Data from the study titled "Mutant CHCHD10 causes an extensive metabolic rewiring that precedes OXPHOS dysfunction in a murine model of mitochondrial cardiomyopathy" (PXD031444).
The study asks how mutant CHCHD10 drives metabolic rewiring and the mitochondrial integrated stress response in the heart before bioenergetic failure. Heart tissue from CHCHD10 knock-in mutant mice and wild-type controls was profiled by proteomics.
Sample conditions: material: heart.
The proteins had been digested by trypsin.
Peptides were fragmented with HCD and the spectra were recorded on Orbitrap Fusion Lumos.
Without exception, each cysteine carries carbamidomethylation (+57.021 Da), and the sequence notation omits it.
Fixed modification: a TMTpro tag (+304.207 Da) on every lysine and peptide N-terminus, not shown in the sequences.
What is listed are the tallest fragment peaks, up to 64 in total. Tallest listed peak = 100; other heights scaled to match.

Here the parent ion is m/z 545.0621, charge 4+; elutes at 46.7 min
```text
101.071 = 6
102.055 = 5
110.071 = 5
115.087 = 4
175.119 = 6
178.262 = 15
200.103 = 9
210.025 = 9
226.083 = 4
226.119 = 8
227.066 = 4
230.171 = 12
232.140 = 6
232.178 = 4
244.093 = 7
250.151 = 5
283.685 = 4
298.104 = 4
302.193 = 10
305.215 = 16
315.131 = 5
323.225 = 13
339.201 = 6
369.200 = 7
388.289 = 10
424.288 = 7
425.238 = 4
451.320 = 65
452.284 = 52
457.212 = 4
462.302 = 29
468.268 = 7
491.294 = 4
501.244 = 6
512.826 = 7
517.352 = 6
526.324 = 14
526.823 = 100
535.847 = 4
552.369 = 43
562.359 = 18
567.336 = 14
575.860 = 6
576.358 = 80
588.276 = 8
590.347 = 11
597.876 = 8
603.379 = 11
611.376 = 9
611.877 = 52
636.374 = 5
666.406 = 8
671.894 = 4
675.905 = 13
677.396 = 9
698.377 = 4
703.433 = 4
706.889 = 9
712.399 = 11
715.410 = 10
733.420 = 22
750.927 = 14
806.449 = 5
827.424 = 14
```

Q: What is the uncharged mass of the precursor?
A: Computed: 2176.219 Da. Method: (m/z − 1.00728) × 4.

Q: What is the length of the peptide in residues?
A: Residue count: 10.

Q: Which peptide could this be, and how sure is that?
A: WKEVAQDCTK (confidence 0.99)

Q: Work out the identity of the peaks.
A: 451.320 (y1) | 552.369 (y2) | 712.399 (y3) | 827.424 (y4) | 491.294 (b1) | 462.302 (b2(2+)) | 526.823 (b3(2+)) | 576.358 (b4(2+)) | 611.877 (b5(2+)) | 675.905 (b6(2+)) | 733.420 (b7(2+)) | 200.103 (internal-AQ) | 244.093 (internal-QD) | 315.131 (internal-AQD) | 101.071 (imm. Q) | 102.055 (imm. E) | 305.215 (tag ion)

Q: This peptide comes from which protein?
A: Mitochondrial import receptor subunit TOM70 (Tomm70, Q9CZW5), residues 172 to 181; it is shared, with other genes numbering 1.